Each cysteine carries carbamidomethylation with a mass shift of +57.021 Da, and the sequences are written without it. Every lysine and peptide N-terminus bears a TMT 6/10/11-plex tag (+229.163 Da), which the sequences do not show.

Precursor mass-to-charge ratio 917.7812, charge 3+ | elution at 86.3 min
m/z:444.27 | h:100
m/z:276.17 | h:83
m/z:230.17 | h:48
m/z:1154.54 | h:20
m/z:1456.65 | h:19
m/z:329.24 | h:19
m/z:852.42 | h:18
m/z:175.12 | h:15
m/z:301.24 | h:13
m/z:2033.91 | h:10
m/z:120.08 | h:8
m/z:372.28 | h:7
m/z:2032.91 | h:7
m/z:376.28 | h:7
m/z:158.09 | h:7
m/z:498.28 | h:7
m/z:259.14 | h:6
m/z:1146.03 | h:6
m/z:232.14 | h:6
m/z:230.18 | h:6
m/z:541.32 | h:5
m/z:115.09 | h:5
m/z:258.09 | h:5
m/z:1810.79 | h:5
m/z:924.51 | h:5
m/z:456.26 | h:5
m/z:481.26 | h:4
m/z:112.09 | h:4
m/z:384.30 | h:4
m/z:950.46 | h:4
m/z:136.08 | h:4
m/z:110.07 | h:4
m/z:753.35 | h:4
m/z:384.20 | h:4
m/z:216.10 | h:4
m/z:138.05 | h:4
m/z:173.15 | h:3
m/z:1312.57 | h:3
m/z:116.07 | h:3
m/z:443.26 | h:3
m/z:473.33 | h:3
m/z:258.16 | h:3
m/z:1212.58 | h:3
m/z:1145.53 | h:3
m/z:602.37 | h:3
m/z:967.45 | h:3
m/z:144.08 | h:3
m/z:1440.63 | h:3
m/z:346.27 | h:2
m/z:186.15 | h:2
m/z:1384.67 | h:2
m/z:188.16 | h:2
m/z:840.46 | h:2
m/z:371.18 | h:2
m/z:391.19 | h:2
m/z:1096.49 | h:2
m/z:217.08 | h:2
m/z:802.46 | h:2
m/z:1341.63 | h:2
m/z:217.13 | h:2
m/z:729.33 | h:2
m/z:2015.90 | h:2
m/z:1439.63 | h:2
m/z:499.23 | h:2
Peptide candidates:
1. VDPPFRPCLQSEEDVSQFDTR (confidence 99%)
PTMs: only the fixed ones; Chemical formula: C116[13C]4H184N31[15N]O40S; Monoisotopic mass: 2750.3173 Da; Error: +1.6 ppm; Intensity explained: 75%; Bonds covered: 13 of 20; Source protein: Ribosomal protein S6 kinase beta-2 (RPS6KB2, Q9UBS0); Protein positions: 341-361; Measured neutral mass: 2750.322 Da; Order not fixed by the main ion series: P4-R6, P7-L9, S11-E12, S16-F18
Marked peaks:
y1: 175.12
y2: 276.17
y3: 391.19
y6: 753.35
y7: 852.42
y8: 967.45
y9: 1096.49
y11: 1312.57
y12: 1440.63
y15: 1810.79
y19 2+: 1154.54
b1: 329.24
b2: 444.27
b3: 541.32
b14 2+: 950.46
y1-NH3: 158.09
y2-H2O: 258.16
y2-NH3: 259.14
y19-H2O 2+: 1145.53
y19-NH3 2+: 1146.03
b6-NH3: 924.51
a1: 301.24
internal QS: 216.10
internal SE: 217.08
internal PC: 258.09
internal PCL: 371.18
internal PPFR: 498.28
internal PCLQ: 499.23
Imm-R-NH3: 112.09
Imm-F: 120.08
tag ion: 230.17

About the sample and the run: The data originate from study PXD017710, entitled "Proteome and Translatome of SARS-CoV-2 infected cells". The sample was sourced from Homo sapiens. Proteins were subjected to digestion with trypsin. Note that the data were acquired on Q Exactive HF with HCD fragmentation.